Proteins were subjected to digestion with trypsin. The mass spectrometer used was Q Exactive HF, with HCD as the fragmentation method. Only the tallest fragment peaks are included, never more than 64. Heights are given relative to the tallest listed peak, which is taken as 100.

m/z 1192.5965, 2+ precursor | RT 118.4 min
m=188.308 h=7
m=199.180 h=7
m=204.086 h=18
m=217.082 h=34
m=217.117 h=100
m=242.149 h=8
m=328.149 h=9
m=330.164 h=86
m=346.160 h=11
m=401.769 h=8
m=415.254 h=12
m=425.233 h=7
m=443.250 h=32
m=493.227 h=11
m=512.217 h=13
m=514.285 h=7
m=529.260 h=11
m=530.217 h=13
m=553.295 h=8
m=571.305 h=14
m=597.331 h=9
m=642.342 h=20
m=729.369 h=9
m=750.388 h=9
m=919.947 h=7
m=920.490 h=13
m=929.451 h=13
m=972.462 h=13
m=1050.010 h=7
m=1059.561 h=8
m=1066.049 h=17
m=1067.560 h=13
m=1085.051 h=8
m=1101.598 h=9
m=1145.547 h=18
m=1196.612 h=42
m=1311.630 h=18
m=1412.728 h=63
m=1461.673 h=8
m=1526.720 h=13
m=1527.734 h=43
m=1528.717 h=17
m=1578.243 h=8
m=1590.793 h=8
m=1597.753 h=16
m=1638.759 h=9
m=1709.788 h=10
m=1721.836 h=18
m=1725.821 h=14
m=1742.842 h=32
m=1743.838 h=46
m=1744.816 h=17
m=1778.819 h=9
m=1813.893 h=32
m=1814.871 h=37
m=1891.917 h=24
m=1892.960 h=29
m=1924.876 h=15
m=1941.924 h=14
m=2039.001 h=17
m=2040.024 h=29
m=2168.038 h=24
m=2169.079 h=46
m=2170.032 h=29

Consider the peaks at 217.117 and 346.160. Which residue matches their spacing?
A difference of 129.043 is observed; it matches glutamate (E), residue mass 129.043.

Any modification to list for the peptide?
No, nothing to report.

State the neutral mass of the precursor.
Using (m/z − 1.00728) × 2, the mass is 2383.178 Da.

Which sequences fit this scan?
1. SELIQASQDPAVTHLMGLFEPT, confident

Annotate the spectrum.
217.117 is y2; 346.160 is y3; 493.227 is y4; 1145.547 is y10; 1412.728 is y13; 1527.734 is y14; 1742.842 is y16; 1813.893 is y17; 1941.924 is y18; 217.082 is b2; 330.164 is b3; 443.250 is b4; 571.305 is b5; 642.342 is b6; 729.369 is b7; 972.462 is b9; 1590.793 is b15; 1721.836 is b16; 1891.917 is b18; 2039.001 is b19; 2168.038 is b20; 328.149 is y3-H2O; 1638.759 is y15-NH3; 1725.821 is y16-NH3; 1924.876 is y18-NH3; 425.233 is b4-H2O; 553.295 is b5-H2O; 415.254 is a4; 242.149 is int IQ; 1743.838 is y16 13C

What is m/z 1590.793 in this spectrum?
The ion observed at m/z 1590.793 is b15. It represents the first 15 residues (SELIQASQDPAVTHL), charge 1+.

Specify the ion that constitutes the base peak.
Ion y2 is the peak at m/z 217.117: the last 2 residues (PT), charge 1+.

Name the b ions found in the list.
b2, b3, b4, b5, b6, b7, b9, b15, b16, b18, b19 and b20.